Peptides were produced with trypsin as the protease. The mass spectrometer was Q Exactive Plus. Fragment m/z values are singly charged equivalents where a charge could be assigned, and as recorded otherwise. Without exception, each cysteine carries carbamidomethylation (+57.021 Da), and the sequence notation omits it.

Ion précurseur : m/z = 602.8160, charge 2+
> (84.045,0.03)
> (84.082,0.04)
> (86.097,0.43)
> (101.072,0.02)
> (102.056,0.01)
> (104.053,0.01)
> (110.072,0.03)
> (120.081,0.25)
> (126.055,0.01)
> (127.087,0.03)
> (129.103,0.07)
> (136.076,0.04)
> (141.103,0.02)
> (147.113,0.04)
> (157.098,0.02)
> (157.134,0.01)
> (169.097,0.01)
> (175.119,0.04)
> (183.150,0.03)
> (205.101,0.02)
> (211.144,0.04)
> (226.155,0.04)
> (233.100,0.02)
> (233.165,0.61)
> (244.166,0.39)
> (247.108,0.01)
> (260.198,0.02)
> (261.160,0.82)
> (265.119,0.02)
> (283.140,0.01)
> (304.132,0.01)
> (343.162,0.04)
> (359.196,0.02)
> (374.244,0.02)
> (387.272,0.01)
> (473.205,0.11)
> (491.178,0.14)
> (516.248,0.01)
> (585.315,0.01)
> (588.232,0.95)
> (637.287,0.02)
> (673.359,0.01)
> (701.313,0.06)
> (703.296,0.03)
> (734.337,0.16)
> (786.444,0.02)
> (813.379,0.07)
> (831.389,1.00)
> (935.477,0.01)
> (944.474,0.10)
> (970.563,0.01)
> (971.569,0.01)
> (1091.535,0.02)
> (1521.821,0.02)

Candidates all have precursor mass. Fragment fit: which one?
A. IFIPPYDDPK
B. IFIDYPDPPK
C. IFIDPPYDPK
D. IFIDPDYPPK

The answer is A.

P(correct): 0.99
Peak identities:
m/z 147.113: y1+
m/z 244.166: y2+
m/z 359.196: y3+
m/z 637.287: y5+
m/z 734.337: y6+
m/z 831.389: y7+
m/z 944.474: y8+
m/z 1091.535: y9+
m/z 261.160: b2+
m/z 374.244: b3+
m/z 129.103: y1-H2O+
m/z 226.155: y2-H2O+
m/z 813.379: y7-H2O+
m/z 233.165: a2+
m/z 183.150: int IP-CO
m/z 211.144: int IP
m/z 473.205: int PPYD
m/z 491.178: int PYDD
m/z 588.232: int PPYDD
m/z 84.082: imm(K-NH3)
m/z 86.097: imm(L/I)
m/z 120.081: imm(F)
m/z 136.076: imm(Y)